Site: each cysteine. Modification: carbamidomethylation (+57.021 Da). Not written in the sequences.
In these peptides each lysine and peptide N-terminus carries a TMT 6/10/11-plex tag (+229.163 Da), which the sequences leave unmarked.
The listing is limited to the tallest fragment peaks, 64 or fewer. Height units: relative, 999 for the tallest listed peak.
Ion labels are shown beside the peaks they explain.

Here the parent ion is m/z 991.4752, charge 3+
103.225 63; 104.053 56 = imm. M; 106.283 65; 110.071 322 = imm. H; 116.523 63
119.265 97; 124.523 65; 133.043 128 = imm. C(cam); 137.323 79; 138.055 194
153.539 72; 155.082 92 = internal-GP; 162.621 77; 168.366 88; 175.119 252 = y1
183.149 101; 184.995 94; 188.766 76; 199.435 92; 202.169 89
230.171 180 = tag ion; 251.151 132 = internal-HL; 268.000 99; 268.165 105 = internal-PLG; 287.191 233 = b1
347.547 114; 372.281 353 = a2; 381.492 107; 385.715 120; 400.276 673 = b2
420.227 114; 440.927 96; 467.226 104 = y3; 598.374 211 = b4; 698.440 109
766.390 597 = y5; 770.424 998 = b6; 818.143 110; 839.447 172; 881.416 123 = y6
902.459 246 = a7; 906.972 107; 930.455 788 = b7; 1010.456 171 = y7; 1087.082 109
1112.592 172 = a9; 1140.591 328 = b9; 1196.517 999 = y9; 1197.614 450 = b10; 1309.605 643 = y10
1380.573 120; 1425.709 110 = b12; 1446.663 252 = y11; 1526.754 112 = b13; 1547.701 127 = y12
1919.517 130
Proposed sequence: GLPTGDCPLGPMTHLGEEDWLYER [0.99]
Elemental formula: C128[13C]4H199N32[15N]O41S2; Monoisotopic mass: 2971.4047 Da; Backbone bonds with an ion: 16 of 23; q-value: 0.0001; From protein: pyridoxal 5'-phosphate synthase (PNPO, A0ABI8AJ43)

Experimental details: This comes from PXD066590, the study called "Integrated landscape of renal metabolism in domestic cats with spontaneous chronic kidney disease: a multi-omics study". Sample organism: Felis catus. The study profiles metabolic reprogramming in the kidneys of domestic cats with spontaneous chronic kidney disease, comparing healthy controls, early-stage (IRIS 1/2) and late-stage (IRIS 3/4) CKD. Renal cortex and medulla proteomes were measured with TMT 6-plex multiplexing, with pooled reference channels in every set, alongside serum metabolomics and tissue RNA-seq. Sample details: material: kidney medulla. Digestion protease: trypsin. These spectra were measured on Orbitrap Fusion Lumos.